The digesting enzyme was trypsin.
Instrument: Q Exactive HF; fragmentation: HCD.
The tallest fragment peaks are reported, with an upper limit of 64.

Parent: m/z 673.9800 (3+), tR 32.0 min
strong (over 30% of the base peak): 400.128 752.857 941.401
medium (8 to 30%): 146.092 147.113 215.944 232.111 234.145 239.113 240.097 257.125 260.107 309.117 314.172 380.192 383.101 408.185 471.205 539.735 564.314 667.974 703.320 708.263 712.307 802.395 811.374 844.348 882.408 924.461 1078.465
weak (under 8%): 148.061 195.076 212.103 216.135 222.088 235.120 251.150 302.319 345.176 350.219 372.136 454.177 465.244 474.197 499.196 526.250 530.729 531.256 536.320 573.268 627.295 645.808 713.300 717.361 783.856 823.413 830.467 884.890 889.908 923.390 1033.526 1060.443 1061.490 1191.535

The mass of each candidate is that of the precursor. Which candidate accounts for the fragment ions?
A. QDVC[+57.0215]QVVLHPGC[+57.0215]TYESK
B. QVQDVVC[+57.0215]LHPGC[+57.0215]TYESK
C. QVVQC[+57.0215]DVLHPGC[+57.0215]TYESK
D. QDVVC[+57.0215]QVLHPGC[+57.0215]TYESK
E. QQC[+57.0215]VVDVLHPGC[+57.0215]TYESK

Option E.

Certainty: very high
Peak identities:
147.113 y1 +K
234.145 y2 +S
526.250 y4 +YE
627.295 y5 +T
844.348 y7 +GC[+57.0215]
941.401 y8 +P
471.205 y8^2
1078.465 y9 +H
539.735 y9^2
1191.535 y10 +L
645.808 y11^2 +V
703.320 y12^2 +D
752.857 y13^2 +V
802.395 y14^2 +V
882.408 y15^2 +C[+57.0215]
257.125 b2 +QQ
216.135 y2-H2O
345.176 y3-H2O
923.390 y8-H2O
1060.443 y9-H2O
530.729 y9-H2O^2
239.113 b2-H2O
240.097 b2-NH3
400.128 b3-NH3
499.196 b4-NH3
712.307 b6-H2O
713.300 b6-NH3
811.374 b7-H2O
924.461 b8-H2O
531.256 b9-H2O^2
884.890 b15-H2O^2
667.974 p-H2O^3
232.111 C[+57.0215]V-CO internal
235.120 HP internal
251.150 LH internal
260.107 C[+57.0215]V internal
314.172 VVD internal
350.219 VLH internal
465.244 DVLH internal
708.263 PGC[+57.0215]TYE internal